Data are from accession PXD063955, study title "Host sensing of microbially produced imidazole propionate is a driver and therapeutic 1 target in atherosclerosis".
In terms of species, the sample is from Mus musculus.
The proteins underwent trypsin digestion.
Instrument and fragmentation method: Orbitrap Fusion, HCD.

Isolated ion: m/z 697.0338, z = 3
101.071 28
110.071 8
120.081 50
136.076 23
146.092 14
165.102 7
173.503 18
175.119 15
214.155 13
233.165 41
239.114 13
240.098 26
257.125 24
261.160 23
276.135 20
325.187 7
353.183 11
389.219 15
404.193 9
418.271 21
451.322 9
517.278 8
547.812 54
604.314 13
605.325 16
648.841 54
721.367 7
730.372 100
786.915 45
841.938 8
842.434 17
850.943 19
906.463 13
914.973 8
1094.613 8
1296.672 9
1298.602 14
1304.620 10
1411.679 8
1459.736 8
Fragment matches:
- 175.119: y1 +R
- 418.271: y4²⁺ +EVK[TMTpro]
- 1094.613: y7 +GSD
- 547.812: y7²⁺
- 605.325: y8²⁺ +D
- 1296.672: y9 +S
- 648.841: y9²⁺
- 1459.736: y10 +Y
- 730.372: y10²⁺
- 786.915: y11²⁺ +I
- 850.943: y12²⁺ +Q
- 914.973: y13²⁺ +Q
- 261.160: b2 +LF
- 389.219: b3 +Q
- 517.278: b4 +Q
- 721.367: y10-H2O²⁺
- 841.938: y12-H2O²⁺
- 842.434: y12-NH3²⁺
- 906.463: y13-NH3²⁺
- 233.165: a2
- 257.125: int(QQ)
- 276.135: int(FQ)
- 404.193: int(FQQ)
- 101.071: imm Q
- 120.081: imm F
- 136.076: imm Y
Matches:
#1 LFQQIYSDGSDEVK[TMTpro]R: confident, 99%
Calculated mass: 2088.0812 Da | Error: -0.8 ppm | Matched intensity: 79% | Cleavages seen: 9 of 14 | Taxon: Mus musculus | Residues whose order the peaks leave open: L1-F2, G9-D11, E12-K14